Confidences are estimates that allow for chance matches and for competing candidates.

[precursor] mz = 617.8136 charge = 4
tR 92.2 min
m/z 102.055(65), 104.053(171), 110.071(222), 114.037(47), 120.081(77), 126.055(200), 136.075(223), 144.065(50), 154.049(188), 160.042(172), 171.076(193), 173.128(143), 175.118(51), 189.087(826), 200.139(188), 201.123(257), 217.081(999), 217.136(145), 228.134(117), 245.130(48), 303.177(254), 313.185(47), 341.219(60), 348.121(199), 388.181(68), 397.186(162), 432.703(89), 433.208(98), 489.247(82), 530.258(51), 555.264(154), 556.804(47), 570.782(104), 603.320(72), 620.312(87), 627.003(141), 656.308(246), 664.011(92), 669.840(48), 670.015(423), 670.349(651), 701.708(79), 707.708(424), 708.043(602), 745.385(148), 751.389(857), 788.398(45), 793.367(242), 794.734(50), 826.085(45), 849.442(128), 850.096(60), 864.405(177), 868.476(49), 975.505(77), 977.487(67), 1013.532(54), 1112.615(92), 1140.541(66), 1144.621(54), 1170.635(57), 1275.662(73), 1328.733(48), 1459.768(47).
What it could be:
1. SEMIEAIREAVVYLAHTHDGAR (confidence 0.99)
Modifications: none | Matched intensity: 73% | Cleavages seen: 16 of 21 | Source protein: Pumilio homolog 3 (PUM3, Q15397) | Organism: Homo sapiens | Order not fixed by the main ion series: S1-E2, I7-E9, H18-D19, G20-A21
Peaks accounted for: 175.118 (y1) | 303.177 (y3) | 555.264 (y5) | 656.308 (y6) | 793.367 (y7) | 397.186 (y7++) | 864.405 (y8) | 432.703 (y8++) | 977.487 (y9) | 489.247 (y9++) | 1140.541 (y10) | 570.782 (y10++) | 620.312 (y11++) | 669.840 (y12++) | 603.320 (y16+++) | 627.003 (y17+++) | 670.015 (y18+++) | 707.708 (y19+++) | 751.389 (y20+++) | 217.081 (b2) | 348.121 (b3) | 530.258 (b9++) | 388.181 (y7-H2O++) | 189.087 (a2) | 217.136 (MI-CO internal) | 245.130 (MI internal) | 102.055 (Imm-E) | 104.053 (Imm-M) | 110.071 (Imm-H) | 136.075 (Imm-Y) | 433.208 (y8++ isotope) | 670.349 (y18+++ isotope) | 708.043 (y19+++ isotope)

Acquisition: Organism of origin: Homo sapiens. Sample conditions: extract: whole proteome; method: triplex SILAC (light/medium/heavy), basic reversed-phase fractionation, Q Exactive; silac mix: light lenalidomide 1 uM, medium lenalidomide 10 uM, heavy DMSO; fraction: 07. Digest: trypsin. Fragmentation method: HCD.